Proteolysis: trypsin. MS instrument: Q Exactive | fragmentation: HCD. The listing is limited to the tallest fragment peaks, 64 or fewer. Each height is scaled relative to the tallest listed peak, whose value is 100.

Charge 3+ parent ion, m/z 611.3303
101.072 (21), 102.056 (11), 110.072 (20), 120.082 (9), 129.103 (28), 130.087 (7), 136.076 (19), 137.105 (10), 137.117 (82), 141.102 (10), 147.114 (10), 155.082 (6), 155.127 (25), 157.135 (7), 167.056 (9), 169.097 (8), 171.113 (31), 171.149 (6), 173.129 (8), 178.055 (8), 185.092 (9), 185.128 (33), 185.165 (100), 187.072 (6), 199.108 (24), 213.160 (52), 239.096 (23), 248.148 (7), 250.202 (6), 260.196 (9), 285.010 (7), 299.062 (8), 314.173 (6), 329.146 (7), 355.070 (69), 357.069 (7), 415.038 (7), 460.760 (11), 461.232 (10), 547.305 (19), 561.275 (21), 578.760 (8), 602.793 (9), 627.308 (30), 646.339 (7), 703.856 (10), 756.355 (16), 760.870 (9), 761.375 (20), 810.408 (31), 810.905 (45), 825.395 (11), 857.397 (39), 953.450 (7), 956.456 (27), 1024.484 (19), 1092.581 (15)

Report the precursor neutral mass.
It comes to 1830.969 Da, via (m/z − 1.00728) × 3.

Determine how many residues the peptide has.
16 residues long.

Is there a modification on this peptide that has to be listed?
Yes, this peptide carries a heavy SILAC label on K8 and a heavy SILAC label on R16.

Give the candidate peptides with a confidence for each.
VLVNDAQK[Label:13C(6)15N(2)]VTEGQQER[Label:13C(6)15N(4)], firm

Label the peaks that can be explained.
101.072,immonium Q
102.056,immonium E
185.128,y1
185.165,a2
213.160,b2
314.173,y2
329.146,internal VND
627.308,y5
646.339,y11++
703.856,y12++
756.355,y6
760.870,y13++
810.408,y14++
810.905,y14++ isotope
857.397,y7
956.456,y8
1092.581,y9

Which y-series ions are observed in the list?
y1, y2, y5, y6, y7, y8, y9, y11, y12, y13 and y14.

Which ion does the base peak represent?
The peak at m/z 185.165 is a2: the first 2 residues (VL), charge 1+, minus CO.

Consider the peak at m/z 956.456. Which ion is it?
Identity of m/z 956.456: y8 - the last 8 residues (VTEGQQER), charge 1+.